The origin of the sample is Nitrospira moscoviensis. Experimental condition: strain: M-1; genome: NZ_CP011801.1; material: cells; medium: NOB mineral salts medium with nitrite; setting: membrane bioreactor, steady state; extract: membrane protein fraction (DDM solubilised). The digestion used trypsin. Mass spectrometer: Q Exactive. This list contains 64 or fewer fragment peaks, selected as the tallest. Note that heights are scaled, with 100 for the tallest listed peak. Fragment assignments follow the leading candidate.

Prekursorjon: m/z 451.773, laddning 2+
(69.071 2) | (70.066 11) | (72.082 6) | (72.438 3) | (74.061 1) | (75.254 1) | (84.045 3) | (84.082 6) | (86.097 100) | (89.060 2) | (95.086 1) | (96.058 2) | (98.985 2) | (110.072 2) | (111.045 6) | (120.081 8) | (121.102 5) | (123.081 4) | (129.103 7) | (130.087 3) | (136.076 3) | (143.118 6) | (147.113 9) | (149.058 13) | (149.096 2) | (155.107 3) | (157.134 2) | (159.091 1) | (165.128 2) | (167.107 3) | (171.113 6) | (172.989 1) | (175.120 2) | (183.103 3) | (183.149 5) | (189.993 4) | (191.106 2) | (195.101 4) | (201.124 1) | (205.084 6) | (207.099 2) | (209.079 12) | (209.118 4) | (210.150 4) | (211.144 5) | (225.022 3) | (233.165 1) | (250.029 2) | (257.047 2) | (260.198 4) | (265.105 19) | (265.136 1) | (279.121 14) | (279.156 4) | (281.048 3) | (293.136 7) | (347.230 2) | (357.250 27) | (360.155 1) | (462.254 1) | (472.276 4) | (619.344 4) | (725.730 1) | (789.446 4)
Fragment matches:
- imm(P), 70.07
- imm(K-NH3), 84.08
- imm(L/I), 86.10
- imm(F), 120.08
- y1-H2O, 129.10
- y1-NH3, 130.09
- a2, 143.12
- y1, 147.11
- b2, 171.11
- int PL-CO, 183.15
- int PL, 211.14
- y2, 260.20
- y3, 357.25
- int FDP, 360.16
- y4, 472.28
- y5, 619.34
- y7, 789.45
First choice: LGIFDPLK (99%)
Mods: none | Formula: C44H71N9O11 | Intensity explained: 55% | From protein: Small ribosomal subunit protein bS16 (rpsP, A0A0K2GGK0) | Location: 37-44 | Species: Nitrospira moscoviensis | Residues whose order the peaks leave open: none